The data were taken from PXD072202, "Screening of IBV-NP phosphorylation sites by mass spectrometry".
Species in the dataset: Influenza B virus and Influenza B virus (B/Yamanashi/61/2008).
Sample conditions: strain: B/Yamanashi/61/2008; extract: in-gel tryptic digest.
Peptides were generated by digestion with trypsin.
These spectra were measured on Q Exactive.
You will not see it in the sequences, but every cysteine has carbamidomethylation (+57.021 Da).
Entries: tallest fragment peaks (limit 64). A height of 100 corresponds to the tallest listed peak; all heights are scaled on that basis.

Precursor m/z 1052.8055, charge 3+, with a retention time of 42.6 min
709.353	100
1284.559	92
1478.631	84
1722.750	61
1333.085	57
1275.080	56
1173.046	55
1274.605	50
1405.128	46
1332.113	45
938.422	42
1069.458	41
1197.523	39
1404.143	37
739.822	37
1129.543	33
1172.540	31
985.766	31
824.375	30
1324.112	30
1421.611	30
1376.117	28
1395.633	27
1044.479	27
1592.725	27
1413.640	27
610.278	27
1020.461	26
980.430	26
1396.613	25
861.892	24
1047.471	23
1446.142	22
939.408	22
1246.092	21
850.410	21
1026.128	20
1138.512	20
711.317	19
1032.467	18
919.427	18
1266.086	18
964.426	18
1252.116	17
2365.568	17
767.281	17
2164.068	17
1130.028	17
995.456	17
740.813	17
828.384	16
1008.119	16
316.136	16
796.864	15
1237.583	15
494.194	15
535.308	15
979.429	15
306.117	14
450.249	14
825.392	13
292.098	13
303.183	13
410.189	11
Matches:
1. TTM(ox)GSDGFSGLNHIMIGHSQMNDVCFQR (prob. 99%)
Formula: C130H202N40O44S4
Calculated mass: 3155.3681 Da
Mass error: +8.4 ppm
Bonds covered: 17 of 27
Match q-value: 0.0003
Species: Influenza B
Residues the ladder does not order: T1-M3, G4-S5, S9-I14, M15-I16, Q27-R28
Matched peaks:
709.353	100 y5
1284.559	92 y10
1478.631	84 y12
1722.750	61 y14
1333.085	57 none
1275.080	56 none
1173.046	55 y20++ isotope
1274.605	50 y22++
1405.128	46 none
1332.113	45 y23++
938.422	42 y7
1069.458	41 y8
1197.523	39 y9
1404.143	37 y25++
739.822	37 y12++
1129.543	33 none
1172.540	31 y20++
985.766	31 none
824.375	30 y6
1324.112	30 none
1421.611	30 y11
1376.117	28 none
1395.633	27 y25-NH3++
1044.479	27 b20++
1592.725	27 none
1413.640	27 none
610.278	27 y4
1020.461	26 none
980.430	26 b19++
1396.613	25 none
861.892	24 y14++
1047.471	23 none
1446.142	22 none
939.408	22 none
1246.092	21 y21++
850.410	21 none
1026.128	20 none
1138.512	20 none
711.317	19 y11++
1032.467	18 none
919.427	18 none
1266.086	18 y22-NH3++
964.426	18 none
1252.116	17 none
2365.568	17 none
767.281	17 none
2164.068	17 none
1130.028	17 none
995.456	17 none
740.813	17 none
828.384	16 none
1008.119	16 none
316.136	16 none
796.864	15 none
1237.583	15 y21-NH3++
494.194	15 b5
535.308	15 none
979.429	15 none
306.117	14 internal TM(ox)G
450.249	14 y3
825.392	13 none
292.098	13 internal M(ox)GS
303.183	13 y2
410.189	11 none